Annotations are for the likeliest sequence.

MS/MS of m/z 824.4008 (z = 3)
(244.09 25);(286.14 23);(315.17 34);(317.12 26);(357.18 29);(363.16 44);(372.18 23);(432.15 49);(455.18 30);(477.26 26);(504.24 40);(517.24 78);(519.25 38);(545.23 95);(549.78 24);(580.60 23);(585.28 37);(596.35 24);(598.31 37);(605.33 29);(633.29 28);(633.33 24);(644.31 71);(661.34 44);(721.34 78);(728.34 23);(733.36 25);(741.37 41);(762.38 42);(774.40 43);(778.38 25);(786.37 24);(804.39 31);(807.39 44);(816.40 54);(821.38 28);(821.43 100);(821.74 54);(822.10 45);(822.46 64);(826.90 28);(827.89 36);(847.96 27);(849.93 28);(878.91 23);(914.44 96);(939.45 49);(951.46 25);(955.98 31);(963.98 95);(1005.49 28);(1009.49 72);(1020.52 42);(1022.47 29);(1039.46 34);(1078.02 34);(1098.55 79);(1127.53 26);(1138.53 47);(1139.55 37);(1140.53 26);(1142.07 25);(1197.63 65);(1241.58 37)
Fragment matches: 774.40: y6; 849.93: y13^2; 914.44: y14^2; 963.98: y15^2; 1020.52: y16^2; 1078.02: y17^2; 1142.07: y18^2; 317.12: b3; 432.15: b4; 545.23: b5; 644.31: b6; 1140.53: b19-NH3^2; 517.24: a5; 357.18: int(QDL)
Putative peptide: GMQDLVEDFKNKYEDEINKR (prob. 90%)
Elemental formula: C106H167N29O37S | Monoisotopic mass: 2470.1798 Da | Share of listed intensity explained: 28% | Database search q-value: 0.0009 | Protein: Keratin, type II cytoskeletal 6A (KRT6A, P02538) | Position in protein: 241-260 | Organism: Homo sapiens | Residues whose order the peaks leave open: G1-M2, D8-E14, D15-R20

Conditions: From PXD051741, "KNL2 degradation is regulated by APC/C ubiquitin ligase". The biological source of the sample is Arabidopsis thaliana. enzyme=trypsin. Analysis was carried out on maXis.